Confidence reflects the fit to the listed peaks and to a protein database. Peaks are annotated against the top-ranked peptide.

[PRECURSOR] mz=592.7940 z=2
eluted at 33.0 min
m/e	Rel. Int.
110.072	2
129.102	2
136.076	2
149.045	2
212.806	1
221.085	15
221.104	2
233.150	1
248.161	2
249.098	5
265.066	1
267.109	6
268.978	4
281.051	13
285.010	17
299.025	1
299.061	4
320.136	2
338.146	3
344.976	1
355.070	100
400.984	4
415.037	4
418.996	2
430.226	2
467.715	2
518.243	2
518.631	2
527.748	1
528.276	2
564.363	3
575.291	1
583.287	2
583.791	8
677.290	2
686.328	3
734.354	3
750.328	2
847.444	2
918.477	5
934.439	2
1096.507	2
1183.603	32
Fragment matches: 233.150 [y2 +TI]; 734.354 [y6]; 847.444 [y7 +I]; 918.477 [y8 +A]; 528.276 [y9(2+) +H]; 267.109 [b2 +EH]; 338.146 [b3 +A]; 249.098 [b2-H2O]; 320.136 [b3-H2O]; 677.290 [b6-H2O]; 467.715 [b8-H2O(2+)]; 518.243 [b9-H2O(2+)]; 583.791 [precursor-H2O(2+)]; 110.072 [imm(H)]
Best candidate: EHAIEDKETI
ID confidence: 99%
Mods: none
Formula: C50H81N13O20
Calculated mass: 1183.5721 Da
Precursor error: +1.2 ppm
Neutral mass: 1183.573 Da
Order not shown by the fragments: E5-E8, T9-I10

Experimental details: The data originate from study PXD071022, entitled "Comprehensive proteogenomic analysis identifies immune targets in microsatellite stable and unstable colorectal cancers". Sample organism: Homo sapiens. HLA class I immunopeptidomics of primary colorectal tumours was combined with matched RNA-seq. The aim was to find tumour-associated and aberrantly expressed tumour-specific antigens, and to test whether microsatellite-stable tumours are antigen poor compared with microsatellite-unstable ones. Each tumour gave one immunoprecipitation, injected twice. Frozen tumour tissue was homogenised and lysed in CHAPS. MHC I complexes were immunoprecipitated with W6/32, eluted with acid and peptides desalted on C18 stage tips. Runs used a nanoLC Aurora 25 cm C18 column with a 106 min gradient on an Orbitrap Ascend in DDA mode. The sample: material: primary tumor tissue (colon); clinical group: colorectal adenocarcinoma; extract: HLA class I peptides (W6/32 immunoprecipitation). Protease treatment was omitted before the peptides were measured. The instrument was Orbitrap Ascend.